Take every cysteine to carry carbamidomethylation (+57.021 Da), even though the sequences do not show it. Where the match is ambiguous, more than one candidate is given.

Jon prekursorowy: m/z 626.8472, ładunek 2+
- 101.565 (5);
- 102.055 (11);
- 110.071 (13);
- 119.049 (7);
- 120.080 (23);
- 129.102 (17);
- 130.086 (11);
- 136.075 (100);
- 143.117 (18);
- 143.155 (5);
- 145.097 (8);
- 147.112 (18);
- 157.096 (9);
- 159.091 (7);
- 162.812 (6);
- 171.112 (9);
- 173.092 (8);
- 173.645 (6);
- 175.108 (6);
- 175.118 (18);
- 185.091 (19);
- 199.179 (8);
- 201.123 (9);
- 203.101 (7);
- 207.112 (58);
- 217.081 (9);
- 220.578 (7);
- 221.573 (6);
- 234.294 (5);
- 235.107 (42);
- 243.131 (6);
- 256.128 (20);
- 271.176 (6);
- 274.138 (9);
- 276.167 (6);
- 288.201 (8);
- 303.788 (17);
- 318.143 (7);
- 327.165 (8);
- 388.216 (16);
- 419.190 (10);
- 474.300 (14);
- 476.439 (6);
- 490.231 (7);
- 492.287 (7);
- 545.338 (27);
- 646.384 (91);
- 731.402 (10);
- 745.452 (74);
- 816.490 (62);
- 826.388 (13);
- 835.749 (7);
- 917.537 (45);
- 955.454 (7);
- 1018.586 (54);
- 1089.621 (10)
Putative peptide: YATTAVTASVLR, 0.99
Calculated monoisotopic mass: 1251.6823 Da
Precursor error: -2.0 ppm
Backbone bonds with an ion: 10 of 11
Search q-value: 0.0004
Measured neutral mass: 1251.680 Da
Residues the ladder does not order: S9-V10
Explained peaks: y1 = 175.118 | y2 = 288.201 | y4 = 474.300 | y5 = 545.338 | y6 = 646.384 | y7 = 745.452 | y8 = 816.490 | y9 = 917.537 | y10 = 1018.586 | y11 = 1089.621 | b2 = 235.107 | y2-NH3 = 271.176 | b3-H2O = 318.143 | b4-H2O = 419.190 | b5-H2O = 490.231 | a2 = 207.112 | internal AV-CO = 143.117 | internal AT-CO = 145.097 | internal AV = 171.112 | internal AT = 173.092 | internal TT-CO = 175.108 | internal TT-H2O = 185.091 | internal VT = 201.123 | internal TT = 203.101 | internal ATT-H2O = 256.128 | internal ATT = 274.138 | imm Y = 136.075

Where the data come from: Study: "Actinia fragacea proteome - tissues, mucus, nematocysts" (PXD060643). Sample origin: Actinia fragacea. Experimental condition: extract: SDT buffer protein extract, trypsin digest. Digestion: trypsin. Spectra from Q Exactive HF, fragmentation method HCD.